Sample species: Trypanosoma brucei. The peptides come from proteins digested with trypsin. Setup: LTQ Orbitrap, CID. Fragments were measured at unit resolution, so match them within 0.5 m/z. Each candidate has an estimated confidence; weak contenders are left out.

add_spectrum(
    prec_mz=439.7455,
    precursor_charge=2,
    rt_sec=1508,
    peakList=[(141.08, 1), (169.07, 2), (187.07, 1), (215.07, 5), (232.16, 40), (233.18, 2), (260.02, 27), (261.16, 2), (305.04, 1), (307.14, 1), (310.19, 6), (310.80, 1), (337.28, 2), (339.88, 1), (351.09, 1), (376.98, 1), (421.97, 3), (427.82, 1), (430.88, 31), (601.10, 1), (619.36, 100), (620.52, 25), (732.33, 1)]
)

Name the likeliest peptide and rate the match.
1. C(+57.02)VPVYLK (strong, 90%)

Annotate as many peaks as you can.
- y5, 619.36
- y5++, 310.19
- a2, 232.16
- b2 or y2, 260.02
- p-H2O++, 430.88
- y5 M+1, 620.52

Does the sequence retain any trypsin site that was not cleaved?
It has none.

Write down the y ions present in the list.
y5.

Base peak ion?
m/z 619.36: y5, the last 5 residues (PVYLK), charge 1+.

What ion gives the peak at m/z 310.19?
Peak m/z 310.19 -> y5++: the last 5 residues (PVYLK), charge 2+.